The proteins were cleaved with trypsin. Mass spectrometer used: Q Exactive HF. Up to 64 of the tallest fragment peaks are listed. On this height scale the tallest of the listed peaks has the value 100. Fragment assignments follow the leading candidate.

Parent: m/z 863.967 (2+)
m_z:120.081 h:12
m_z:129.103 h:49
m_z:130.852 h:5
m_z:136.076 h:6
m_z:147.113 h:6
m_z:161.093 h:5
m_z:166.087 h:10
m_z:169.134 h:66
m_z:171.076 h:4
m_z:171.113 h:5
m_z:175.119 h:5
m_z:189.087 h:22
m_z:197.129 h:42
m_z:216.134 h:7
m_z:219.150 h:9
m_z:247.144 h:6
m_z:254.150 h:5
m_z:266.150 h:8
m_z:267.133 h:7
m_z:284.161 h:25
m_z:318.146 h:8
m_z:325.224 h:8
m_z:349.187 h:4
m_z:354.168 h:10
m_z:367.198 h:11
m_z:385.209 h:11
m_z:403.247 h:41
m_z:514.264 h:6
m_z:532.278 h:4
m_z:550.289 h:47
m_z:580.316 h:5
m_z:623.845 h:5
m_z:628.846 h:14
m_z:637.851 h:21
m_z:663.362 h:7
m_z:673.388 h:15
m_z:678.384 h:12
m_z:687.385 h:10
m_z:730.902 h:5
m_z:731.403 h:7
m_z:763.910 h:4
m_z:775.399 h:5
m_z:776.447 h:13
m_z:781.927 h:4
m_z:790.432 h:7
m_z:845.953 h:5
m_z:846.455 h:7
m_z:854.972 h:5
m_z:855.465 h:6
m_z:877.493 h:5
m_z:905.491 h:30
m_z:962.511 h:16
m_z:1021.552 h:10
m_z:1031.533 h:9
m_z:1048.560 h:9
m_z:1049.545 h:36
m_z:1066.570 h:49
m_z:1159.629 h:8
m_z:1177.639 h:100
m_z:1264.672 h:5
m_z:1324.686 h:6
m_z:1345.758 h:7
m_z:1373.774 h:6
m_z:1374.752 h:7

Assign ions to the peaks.
1177.639	b10
169.134	int PV-CO
550.289	y5
197.129	int PV
403.247	b3
1049.545	b9
905.491	b7
284.161	int PVS
189.087	int ST
637.851	b11^2
962.511	b8
628.846	b11-H2O^2
776.447	b6
678.384	y6
120.081	Imm-F
385.209	int PVST
1021.552	a9
166.087	y1
354.168	y3
687.385	b12^2
1031.533	b9-H2O
219.150	a2
325.224	int KPV
1159.629	b10-H2O
266.150	int PVS-H2O
267.133	y2
731.403	b13^2 M+1
216.134	int SK
663.362	b5
136.076	Imm-Y
1373.774	b12
1324.686	y12
247.144	b2
580.316	b10-H2O^2
877.493	a7
161.093	int ST-CO
730.902	b13^2
171.076	int ST-H2O
532.278	y5-H2O

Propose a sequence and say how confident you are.
VFRPYLEGSKPVSTF
Estimated confidence: 99%